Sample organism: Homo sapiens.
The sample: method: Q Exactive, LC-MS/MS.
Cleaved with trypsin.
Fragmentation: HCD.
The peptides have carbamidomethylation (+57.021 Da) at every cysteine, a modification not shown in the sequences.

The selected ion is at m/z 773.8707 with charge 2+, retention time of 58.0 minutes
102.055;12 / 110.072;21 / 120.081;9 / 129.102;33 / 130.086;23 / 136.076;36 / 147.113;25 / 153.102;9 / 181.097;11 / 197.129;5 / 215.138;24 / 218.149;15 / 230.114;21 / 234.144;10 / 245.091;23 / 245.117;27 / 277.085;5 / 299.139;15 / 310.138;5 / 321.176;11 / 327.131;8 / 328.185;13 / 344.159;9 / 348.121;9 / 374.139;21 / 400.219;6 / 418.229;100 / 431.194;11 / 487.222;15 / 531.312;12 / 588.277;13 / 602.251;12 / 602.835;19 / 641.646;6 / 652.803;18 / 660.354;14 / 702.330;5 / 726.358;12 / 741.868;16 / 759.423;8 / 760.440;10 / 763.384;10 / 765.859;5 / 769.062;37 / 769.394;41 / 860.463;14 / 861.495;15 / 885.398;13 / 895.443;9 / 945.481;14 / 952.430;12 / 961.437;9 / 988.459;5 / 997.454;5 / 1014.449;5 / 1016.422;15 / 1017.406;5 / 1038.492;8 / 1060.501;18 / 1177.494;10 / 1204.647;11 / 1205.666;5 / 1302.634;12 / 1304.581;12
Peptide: PM(+15.99)EIDGEVEIPSSK
Certainty: 99%
Other candidates: none in contention
Molecular formula: C65H107N15O26S; Calculated monoisotopic mass: 1545.7232 Da; Share of listed intensity explained: 40%
Ions assigned: 102.055: immonium E; 129.102: y1-H2O; 130.086: y1-NH3; 147.113: y1; 181.097: b2-CH4SO; 234.144: y2; 310.138: b3-CH4SO; 321.176: y3; 374.139: b3; 400.219: y4-H2O; 418.229: y4; 487.222: b4; 531.312: y5; 602.251: b5; 660.354: y6; 741.868: precursor-CH4SO(2+); 759.423: y7; 945.481: y9; 952.430: b9-CH4SO; 1016.422: b9; 1302.634: y12